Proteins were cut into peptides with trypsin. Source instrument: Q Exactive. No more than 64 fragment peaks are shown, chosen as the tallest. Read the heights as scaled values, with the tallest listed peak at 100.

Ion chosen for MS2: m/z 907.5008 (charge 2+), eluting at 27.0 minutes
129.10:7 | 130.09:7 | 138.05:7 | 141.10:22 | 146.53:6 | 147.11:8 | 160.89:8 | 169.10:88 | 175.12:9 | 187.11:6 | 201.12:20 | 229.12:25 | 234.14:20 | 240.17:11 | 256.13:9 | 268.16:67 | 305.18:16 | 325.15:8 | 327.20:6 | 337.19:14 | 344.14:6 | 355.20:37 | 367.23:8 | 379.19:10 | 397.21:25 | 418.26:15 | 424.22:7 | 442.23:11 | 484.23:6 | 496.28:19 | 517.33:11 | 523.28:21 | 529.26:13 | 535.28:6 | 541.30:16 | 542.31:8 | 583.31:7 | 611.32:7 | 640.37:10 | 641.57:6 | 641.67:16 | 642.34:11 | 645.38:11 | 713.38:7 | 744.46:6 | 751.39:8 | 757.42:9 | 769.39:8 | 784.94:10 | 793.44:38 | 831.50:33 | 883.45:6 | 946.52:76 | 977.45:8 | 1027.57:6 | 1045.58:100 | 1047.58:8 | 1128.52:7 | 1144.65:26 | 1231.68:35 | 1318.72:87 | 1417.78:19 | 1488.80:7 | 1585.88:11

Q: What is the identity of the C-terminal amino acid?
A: K (lysine).

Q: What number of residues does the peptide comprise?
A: It has 18 residues.

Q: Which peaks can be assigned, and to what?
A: 147.11: y1, 234.14: y2, 305.18: y3, 418.26: y4, 517.33: y5, 645.38: y6, 744.46: y7, 831.50: y8, 946.52: y9, 1045.58: y10, 1144.65: y11, 1231.68: y12, 1318.72: y13, 1417.78: y14, 1585.88: y16, 793.44: y16++, 229.12: b2, 397.21: b4, 496.28: b5, 583.31: b6, 129.10: y1-H2O, 130.09: y1-NH3, 1027.57: y10-H2O, 379.19: b4-H2O, 751.39: b8-H2O, 201.12: a2, 141.10: internal-PA-CO, 169.10: internal-PA, 187.11: internal-VS, 268.16: internal-PAV, 327.20: internal-VQV, 355.20: internal-PAVS, 442.23: internal-PAVSS, 541.30: internal-PAVSSV

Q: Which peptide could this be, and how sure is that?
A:
1. VEPAVSSVVN[Deamidated]SVQVLASK (confidence 99%)